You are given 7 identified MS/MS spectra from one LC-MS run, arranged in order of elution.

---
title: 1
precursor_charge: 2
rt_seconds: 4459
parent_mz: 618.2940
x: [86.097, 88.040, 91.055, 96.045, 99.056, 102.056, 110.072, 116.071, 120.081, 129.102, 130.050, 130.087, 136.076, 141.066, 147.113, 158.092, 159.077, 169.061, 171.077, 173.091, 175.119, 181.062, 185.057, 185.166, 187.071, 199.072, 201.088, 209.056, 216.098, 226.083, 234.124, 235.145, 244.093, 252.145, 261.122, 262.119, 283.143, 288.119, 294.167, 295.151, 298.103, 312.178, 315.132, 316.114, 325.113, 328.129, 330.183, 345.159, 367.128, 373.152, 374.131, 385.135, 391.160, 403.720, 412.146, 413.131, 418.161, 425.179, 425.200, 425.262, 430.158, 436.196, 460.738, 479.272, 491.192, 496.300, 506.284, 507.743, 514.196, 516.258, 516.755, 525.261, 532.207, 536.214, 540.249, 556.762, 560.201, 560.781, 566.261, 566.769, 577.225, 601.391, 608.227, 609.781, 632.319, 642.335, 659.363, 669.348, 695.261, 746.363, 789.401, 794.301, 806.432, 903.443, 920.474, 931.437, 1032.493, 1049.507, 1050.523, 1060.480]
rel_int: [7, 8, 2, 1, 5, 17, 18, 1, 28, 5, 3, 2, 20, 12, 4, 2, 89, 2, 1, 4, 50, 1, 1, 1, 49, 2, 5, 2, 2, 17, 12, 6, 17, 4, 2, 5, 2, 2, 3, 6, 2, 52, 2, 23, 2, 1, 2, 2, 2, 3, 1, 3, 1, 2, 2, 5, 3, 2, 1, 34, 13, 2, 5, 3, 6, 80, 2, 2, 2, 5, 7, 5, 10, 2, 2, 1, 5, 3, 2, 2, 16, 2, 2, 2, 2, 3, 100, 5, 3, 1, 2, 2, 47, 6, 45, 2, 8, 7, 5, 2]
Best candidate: DAENFYAIHR
Conf.: secure, 99%
Peak annotations: 659.363 y5, 159.077 a2, 496.300 y4, 312.178 y2, 175.119 y1, 187.071 b2, 806.432 y6, 920.474 y7, 425.262 y3, 120.081 imm. F, 316.114 b3, 136.076 imm. Y, 110.072 imm. H, 102.056 imm. E, 244.093 int(EN), 226.083 int(EN-H2O), 577.225 b5, 430.158 b4, 234.124 int(NF-CO), 88.040 a1, 1032.493 y8-NH3, 86.097 imm. L/I, 295.151 y2-NH3, 903.443 y7-NH3, 413.131 b4-NH3, 262.119 int(NF), 460.738 y7++, 201.088 int(AE), 516.258 y8-H2O++, 525.261 y8++, 560.201 b5-NH3, 173.091 int(AE-CO), 294.167 y2-H2O, 373.152 int(ENF-H2O), 642.335 y5-NH3, 479.272 y4-NH3, 560.781 y9++, 298.103 b3-H2O, 609.781 precursor-NH3++, 169.061 b2-H2O, 216.098 int(EN-CO), 425.179 int(NFY), 794.301 b7-NH3, 158.092 y1-NH3, 789.401 y6-NH3, 330.183 y5++, 412.146 b4-H2O, 403.720 y6++, 288.119 a3, 315.132 int(AEN), 391.160 int(ENF)

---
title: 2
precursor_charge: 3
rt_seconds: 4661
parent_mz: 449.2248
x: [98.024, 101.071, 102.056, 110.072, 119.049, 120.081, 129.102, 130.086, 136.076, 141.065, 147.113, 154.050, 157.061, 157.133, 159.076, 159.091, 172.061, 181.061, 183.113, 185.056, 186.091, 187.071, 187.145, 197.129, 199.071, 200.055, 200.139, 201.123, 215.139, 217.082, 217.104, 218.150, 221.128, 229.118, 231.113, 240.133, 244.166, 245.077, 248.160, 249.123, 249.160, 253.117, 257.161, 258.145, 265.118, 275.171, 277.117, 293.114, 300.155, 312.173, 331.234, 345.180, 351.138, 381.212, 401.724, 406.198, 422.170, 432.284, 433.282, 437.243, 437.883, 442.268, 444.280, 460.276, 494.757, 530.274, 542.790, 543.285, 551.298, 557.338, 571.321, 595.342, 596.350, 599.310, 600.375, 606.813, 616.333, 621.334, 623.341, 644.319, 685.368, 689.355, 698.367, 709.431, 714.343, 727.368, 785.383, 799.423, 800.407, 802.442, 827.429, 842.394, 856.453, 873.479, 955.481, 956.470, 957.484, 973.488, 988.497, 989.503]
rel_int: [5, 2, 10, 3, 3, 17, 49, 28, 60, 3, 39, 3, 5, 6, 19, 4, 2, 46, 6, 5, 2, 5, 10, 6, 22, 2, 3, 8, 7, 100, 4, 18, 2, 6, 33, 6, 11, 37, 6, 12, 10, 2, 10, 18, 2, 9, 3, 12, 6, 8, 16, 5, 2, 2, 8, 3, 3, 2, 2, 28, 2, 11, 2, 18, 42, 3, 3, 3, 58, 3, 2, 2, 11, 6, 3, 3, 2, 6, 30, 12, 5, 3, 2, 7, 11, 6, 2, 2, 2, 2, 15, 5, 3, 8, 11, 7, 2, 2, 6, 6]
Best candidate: DELDALREEQK
Conf.: secure, 99%
Peak annotations: 217.082 a2, 551.298 y9++, 129.102 y1-H2O, 494.757 y8++, 147.113 y1, 245.077 b2, 437.243 y7++, 130.086 y1-NH3, 258.145 y2-NH3, 257.161 y2-H2O, 102.056 imm. E, 275.171 y2, 401.724 y6++, 873.479 y7, 300.155 int(LDA), 989.503 y8 isotope, 988.497 y8, 345.180 y5++, 689.355 y5, 542.790 y9-NH3++, 606.813 y10-H2O++, 856.453 y7-NH3, 802.442 y6, 101.071 imm. Q

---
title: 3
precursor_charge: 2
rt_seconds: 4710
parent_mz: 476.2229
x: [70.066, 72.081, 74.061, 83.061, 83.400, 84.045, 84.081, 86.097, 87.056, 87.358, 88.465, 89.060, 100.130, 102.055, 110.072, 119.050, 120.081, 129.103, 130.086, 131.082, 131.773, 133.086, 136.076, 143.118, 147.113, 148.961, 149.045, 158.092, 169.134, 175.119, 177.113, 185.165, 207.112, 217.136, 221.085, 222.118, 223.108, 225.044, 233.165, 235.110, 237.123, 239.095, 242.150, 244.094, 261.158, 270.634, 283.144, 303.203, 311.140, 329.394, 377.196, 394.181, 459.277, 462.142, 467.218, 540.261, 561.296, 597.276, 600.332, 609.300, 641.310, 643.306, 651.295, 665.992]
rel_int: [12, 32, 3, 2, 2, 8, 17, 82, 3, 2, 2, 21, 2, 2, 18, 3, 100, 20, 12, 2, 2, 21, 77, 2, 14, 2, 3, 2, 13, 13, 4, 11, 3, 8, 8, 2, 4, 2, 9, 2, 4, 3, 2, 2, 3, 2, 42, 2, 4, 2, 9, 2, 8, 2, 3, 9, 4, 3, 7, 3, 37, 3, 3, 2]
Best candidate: FYTYAMR
Conf.: probable, 90%
Peak annotations: 120.081 imm. F, 136.076 imm. Y, 283.144 a2, 641.310 y5, 175.119 y1, 540.261 y4, 377.196 y3, 311.140 b2, 467.218 precursor-H2O++, 207.112 int(YA-CO), 74.061 imm. T, 158.092 y1-NH3, 394.181 b3-H2O, 270.634 y4++, 235.110 int(YA)

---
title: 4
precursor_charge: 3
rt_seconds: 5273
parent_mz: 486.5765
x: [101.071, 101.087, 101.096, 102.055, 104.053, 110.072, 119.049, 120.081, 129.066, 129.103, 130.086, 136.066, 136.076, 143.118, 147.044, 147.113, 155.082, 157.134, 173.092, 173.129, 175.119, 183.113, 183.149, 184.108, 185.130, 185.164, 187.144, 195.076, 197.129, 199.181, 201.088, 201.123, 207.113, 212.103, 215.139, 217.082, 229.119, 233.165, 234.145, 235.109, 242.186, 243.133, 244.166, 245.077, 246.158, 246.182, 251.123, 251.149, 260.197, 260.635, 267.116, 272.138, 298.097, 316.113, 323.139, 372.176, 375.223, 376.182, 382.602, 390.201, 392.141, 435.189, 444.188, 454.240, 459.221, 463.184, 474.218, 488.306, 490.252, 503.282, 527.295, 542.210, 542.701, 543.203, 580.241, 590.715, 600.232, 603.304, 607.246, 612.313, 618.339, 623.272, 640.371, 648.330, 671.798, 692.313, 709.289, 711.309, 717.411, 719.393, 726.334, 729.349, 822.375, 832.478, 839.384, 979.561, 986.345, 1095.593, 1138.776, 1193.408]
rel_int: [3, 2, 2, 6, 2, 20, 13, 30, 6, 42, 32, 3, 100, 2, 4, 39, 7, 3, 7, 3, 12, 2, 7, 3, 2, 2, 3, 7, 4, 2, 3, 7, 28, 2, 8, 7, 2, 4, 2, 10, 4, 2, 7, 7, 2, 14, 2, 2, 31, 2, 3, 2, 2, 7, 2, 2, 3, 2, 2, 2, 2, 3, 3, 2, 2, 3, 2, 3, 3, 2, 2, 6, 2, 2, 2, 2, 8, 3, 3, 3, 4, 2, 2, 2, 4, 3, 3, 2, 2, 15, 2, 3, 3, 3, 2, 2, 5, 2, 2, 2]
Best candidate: YAEDFITKDEVK
Conf.: secure, 99%
Peak annotations: 136.076 imm. Y, 129.103 y1-H2O, 147.113 y1, 130.086 y1-NH3, 120.081 imm. F, 207.113 a2, 719.393 y6, 246.182 y2, 235.109 b2, 215.139 int(IT), 316.113 int(AED), 201.123 int(EV-CO), 217.082 int(ED-CO), 173.092 int(AE-CO), 245.077 int(ED), 102.055 imm. E, 197.129 int(IT-H2O), 375.223 y3, 612.313 y10++, 832.478 y7, 490.252 y4, 187.144 int(IT-CO), 201.088 int(AE), 603.304 y10-H2O++, 463.184 int(AEDF), 822.375 b7-H2O, 229.119 int(EV), 474.218 int(TKDE)

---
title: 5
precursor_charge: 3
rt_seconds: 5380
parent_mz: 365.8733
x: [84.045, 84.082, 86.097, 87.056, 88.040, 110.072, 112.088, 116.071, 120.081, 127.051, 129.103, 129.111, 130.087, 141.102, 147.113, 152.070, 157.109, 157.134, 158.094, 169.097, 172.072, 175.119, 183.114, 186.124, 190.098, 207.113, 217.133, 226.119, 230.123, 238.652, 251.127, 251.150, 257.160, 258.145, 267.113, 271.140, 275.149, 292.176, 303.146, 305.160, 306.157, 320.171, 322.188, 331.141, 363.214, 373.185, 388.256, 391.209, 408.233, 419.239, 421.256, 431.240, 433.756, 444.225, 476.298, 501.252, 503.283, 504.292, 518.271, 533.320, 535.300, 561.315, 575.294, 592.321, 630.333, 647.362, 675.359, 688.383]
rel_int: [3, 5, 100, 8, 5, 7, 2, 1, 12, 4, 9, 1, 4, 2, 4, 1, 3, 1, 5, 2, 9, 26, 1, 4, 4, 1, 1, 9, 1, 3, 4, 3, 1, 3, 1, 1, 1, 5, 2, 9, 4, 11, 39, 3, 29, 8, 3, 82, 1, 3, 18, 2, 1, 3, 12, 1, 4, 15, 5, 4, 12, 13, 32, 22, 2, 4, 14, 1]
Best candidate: RYAIGNVFR
Conf.: secure, 99%
Peak annotations: 86.097 imm. L/I, 391.209 b3, 322.188 y2, 575.294 y5-NH3, 363.214 a3, 175.119 y1, 592.321 y5, 421.256 y3, 504.292 b4, 675.359 b6, 561.315 b5, 476.298 a4, 535.300 y4, 120.081 imm. F, 320.171 b2, 305.160 y2-NH3, 172.072 int(GN), 87.056 imm. N, 158.094 y1-NH3, 518.271 y4-NH3, 292.176 a2, 533.320 a5, 647.362 a6, 157.109 y1-H2O, 303.146 b2-NH3, 112.088 imm. R-NH3, 271.140 int(GNV), 688.383 y6-NH3, 129.111 a1

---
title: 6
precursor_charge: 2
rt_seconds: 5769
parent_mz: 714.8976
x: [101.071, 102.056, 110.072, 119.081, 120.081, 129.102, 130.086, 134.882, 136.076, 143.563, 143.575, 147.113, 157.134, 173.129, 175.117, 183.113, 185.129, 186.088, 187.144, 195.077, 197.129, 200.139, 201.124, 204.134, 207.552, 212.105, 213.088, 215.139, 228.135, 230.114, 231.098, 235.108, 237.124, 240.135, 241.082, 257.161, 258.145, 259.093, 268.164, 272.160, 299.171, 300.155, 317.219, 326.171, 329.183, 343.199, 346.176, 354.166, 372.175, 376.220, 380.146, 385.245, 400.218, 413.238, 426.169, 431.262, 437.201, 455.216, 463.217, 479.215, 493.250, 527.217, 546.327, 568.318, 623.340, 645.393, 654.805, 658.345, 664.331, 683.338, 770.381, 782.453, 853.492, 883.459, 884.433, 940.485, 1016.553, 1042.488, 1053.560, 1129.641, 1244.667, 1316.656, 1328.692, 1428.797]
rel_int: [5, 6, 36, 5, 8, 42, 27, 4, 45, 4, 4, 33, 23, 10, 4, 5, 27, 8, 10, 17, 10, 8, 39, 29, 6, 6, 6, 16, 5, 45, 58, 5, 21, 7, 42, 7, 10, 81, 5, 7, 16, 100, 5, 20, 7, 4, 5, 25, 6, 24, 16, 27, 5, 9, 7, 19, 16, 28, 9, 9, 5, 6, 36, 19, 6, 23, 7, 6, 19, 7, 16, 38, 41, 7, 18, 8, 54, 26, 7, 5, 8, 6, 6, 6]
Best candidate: IADIYAHVGITQK
Conf.: secure, 99%
Peak annotations: 300.155 b3, 1016.553 y9, 136.076 imm. Y, 129.102 y1-H2O, 853.492 y8, 782.453 y7, 546.327 y5, 110.072 imm. H, 147.113 y1, 185.129 b2, 385.245 a4, 130.086 y1-NH3, 376.220 y3, 645.393 y6, 157.134 a2, 258.145 y2-NH3, 463.217 int(ADIY), 413.238 b4, 1244.667 y11, 940.485 b9, 257.161 y2-H2O, 883.459 b8, 272.160 a3, 1053.560 b10, 658.345 y12++, 1129.641 y10, 101.071 imm. Q, 400.218 int(GITQ), 343.199 int(ITQ)

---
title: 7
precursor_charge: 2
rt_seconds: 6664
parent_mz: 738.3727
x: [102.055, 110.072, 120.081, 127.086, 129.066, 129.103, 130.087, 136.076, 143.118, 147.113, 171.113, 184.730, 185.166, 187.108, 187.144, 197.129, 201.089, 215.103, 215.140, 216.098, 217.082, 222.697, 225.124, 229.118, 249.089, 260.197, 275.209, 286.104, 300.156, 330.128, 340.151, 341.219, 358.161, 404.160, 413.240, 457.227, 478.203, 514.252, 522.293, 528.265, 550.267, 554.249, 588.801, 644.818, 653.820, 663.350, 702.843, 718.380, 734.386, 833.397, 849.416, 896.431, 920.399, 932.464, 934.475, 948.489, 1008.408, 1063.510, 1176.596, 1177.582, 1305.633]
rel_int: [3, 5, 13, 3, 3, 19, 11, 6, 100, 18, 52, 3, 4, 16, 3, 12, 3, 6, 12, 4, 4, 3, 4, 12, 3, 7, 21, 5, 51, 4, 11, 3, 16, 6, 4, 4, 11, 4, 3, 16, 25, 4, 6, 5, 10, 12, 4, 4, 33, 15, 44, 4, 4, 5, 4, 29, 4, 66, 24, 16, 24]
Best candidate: AVELDVDAIC[+57.0215]DKK
Conf.: secure, 99%
Peak annotations: 143.118 a2, 1063.510 y9, 171.113 b2, 300.156 b3, 849.416 y7, 734.386 y6, 948.489 y8, 550.267 y4, 1305.633 y11, 1176.596 y10, 275.209 y2, 129.103 y1-H2O, 147.113 y1, 528.265 b5, 187.108 int(DV-CO), 358.161 int(ELD), 663.350 y5, 229.118 int(VE), 340.151 int(ELD-H2O), 130.087 y1-NH3, 404.160 int(C[+57.0215]DK), 215.103 int(DV), 588.801 y10++, 457.227 int(VELD), 330.128 int(DVD), 413.240 b4, 102.055 imm. E

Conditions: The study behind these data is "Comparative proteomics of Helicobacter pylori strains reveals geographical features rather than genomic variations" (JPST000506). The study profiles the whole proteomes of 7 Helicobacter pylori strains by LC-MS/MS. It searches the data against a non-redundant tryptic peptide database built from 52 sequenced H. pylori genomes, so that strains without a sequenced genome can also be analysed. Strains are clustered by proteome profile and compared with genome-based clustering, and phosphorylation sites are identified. Sample conditions: organism: Helicobacter pylori. Proteins were subjected to digestion with trypsin.